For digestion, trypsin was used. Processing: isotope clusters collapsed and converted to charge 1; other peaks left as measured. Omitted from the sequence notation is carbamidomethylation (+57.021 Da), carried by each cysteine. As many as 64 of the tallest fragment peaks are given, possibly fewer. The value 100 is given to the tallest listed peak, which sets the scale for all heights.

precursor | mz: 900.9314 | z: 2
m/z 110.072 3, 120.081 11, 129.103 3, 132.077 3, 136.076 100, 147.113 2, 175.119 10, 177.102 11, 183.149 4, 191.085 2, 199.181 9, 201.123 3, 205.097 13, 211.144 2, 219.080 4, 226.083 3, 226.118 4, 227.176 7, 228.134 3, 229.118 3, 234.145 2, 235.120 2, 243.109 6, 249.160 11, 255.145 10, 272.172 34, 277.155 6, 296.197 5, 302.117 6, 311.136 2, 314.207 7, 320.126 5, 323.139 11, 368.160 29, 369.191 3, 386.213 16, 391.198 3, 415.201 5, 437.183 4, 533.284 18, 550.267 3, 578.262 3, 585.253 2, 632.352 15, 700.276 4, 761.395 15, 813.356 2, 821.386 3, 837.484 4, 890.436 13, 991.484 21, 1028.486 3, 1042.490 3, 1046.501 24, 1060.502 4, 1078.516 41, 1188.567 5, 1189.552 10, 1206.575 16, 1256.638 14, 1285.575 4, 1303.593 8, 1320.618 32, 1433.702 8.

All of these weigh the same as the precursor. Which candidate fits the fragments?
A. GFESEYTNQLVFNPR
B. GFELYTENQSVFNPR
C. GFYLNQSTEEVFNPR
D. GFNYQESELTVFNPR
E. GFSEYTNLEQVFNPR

Candidate C, GFYLNQSTEEVFNPR. How many b and y ions match? 6 for A, 6 for B, 14 for C, 6 for D and 6 for E.

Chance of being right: 99%
Explained peaks: 120.081 [F immonium], 136.076 [Y immonium], 175.119 [y1], 177.102 [a2], 201.123 [int. EV-CO], 205.097 [b2], 228.134 [int. LN], 229.118 [int. EV], 243.109 [int. NQ], 249.160 [int. YL-CO], 255.145 [y2-NH3], 272.172 [y2], 277.155 [int. YL], 368.160 [b3], 369.191 [y3-NH3], 386.213 [y3], 391.198 [int. YLN], 533.284 [y4], 578.262 [b5-NH3], 632.352 [y5], 761.395 [y6], 890.436 [y7], 991.484 [y8], 1060.502 [y9-H2O], 1078.516 [y9], 1188.567 [y10-H2O], 1189.552 [y10-NH3], 1206.575 [y10], 1303.593 [y11-NH3], 1320.618 [y11], 1433.702 [y12]